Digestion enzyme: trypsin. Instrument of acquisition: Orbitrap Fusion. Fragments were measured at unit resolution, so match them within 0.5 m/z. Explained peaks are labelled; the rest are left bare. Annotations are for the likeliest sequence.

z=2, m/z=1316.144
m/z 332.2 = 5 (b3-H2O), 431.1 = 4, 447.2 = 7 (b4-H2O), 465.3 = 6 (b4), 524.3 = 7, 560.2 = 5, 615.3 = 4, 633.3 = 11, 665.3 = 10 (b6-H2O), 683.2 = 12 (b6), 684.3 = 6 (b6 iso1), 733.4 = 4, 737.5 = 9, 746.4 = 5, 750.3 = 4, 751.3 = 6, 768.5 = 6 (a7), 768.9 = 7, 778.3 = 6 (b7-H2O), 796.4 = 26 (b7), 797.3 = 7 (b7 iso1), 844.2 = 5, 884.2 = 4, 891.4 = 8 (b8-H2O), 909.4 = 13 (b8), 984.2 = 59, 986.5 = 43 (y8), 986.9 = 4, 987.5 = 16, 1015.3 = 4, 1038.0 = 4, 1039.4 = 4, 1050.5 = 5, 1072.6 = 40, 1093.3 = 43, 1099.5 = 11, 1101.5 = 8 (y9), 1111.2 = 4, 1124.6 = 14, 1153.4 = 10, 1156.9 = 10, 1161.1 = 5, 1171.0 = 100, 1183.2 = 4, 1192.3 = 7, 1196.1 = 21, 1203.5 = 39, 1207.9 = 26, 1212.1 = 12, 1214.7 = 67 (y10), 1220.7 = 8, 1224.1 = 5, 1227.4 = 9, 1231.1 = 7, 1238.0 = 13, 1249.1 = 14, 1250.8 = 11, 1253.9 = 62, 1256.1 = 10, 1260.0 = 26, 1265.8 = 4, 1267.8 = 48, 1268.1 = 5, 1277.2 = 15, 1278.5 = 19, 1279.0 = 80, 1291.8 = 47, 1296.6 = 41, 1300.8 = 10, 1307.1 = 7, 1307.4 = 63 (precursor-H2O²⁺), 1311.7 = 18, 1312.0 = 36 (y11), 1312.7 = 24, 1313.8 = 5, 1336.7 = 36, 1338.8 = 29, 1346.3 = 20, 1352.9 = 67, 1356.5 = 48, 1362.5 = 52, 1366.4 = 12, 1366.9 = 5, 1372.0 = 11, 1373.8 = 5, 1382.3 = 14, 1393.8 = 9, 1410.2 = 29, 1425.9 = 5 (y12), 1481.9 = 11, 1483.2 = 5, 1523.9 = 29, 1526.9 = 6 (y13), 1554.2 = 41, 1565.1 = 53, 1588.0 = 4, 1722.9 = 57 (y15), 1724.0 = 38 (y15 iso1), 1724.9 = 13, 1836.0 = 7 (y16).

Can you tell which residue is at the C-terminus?
Lysine [K].

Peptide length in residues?
23 amino acid residues.

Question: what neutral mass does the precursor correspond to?
By the relation M = (m/z − 1.00728) × 2, M is 2630.273 Da.

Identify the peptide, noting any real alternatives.
#1 YADDSMIIPVTNPLDPMAYITYK (99%)

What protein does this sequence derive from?
Malate dehydrogenase (mdh, A9A450), residues 107 to 129.

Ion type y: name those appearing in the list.
y8, y9, y10, y11, y12, y13, y15 and y16.